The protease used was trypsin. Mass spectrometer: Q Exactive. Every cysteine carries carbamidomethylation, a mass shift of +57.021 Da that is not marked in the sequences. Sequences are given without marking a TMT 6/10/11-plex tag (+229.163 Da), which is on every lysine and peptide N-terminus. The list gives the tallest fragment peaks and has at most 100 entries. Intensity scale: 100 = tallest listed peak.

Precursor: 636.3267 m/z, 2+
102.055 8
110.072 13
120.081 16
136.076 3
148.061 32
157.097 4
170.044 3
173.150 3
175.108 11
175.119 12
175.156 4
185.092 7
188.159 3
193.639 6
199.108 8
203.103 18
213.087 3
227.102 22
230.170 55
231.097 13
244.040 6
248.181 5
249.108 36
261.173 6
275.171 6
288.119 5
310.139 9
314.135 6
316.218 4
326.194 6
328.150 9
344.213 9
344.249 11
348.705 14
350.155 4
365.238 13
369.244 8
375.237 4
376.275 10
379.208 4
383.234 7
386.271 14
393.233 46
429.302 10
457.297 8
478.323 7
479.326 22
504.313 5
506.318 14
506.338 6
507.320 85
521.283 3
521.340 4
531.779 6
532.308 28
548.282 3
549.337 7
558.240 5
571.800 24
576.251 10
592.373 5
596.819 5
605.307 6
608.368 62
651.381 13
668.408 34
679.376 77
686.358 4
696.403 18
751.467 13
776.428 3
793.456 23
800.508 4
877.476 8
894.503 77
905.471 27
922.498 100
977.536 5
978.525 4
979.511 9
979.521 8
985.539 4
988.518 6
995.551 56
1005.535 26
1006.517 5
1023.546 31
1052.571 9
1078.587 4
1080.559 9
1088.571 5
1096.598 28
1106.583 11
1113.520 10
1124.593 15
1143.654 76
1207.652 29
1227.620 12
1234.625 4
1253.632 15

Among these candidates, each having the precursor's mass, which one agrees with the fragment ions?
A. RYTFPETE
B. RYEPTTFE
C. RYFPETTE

Best fit: C

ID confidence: almost certain, 99%
Peak assignments: y1 (148.061) | y2 (249.108) | y3 (350.155) | y5 (576.251) | b1 (386.271) | b2 (549.337) | b3 (696.403) | b4 (793.456) | b5 (922.498) | b6 (1023.546) | b7 (1124.593) | y2-H2O (231.097) | y5-H2O (558.240) | b2-NH3 (532.308) | b3-NH3 (679.376) | b4-NH3 (776.428) | b5-NH3 (905.471) | b6-H2O (1005.535) | b6-NH3 (1006.517) | b7-H2O (1106.583) | a2 (521.340) | a3 (668.408) | a5 (894.503) | a6 (995.551) | a7 (1096.598) | PET-H2O internal (310.139) | PET internal (328.150) | Imm-E (102.055) | Imm-F (120.081) | Imm-Y (136.076) | whole tag (230.170)